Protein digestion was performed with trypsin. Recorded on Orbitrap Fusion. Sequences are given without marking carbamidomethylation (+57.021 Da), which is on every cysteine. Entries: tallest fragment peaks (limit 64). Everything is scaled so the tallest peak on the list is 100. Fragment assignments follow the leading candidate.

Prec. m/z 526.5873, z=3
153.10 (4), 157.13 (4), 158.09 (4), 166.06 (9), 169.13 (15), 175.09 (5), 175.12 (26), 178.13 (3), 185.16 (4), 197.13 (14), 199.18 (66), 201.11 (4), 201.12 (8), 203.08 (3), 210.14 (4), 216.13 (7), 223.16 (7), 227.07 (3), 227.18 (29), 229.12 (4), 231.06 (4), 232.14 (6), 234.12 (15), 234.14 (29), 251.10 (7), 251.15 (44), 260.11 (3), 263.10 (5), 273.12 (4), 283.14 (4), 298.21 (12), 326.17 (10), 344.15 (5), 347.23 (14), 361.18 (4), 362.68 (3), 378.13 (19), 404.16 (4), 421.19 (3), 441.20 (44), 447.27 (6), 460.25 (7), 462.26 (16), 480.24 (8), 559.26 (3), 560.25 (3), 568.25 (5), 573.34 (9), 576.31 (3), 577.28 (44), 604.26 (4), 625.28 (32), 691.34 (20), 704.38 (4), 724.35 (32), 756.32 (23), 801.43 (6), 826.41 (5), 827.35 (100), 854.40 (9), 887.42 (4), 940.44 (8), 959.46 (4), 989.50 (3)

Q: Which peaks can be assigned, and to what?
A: y2 +SK 234.14; y3 +L 347.23; y4 +D 462.26; y5 +D 577.28; y6 +F 724.35; y6^2+ 362.68; y7 +Y 887.42; b2 +LH 251.15; b4 +PV 447.27; b5 +E 576.31; b6 +D 691.34; b7 +Y 854.40; y2-H2O 216.13; a2 223.16; a7 826.41; PVE internal 326.17; FDD internal 378.13; PVED internal 441.20; PVEDY internal 604.26

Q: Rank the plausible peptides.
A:
  LHPVEDYFDDLSK (99%)

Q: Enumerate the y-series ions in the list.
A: y2, y3, y4, y5, y6 and y7.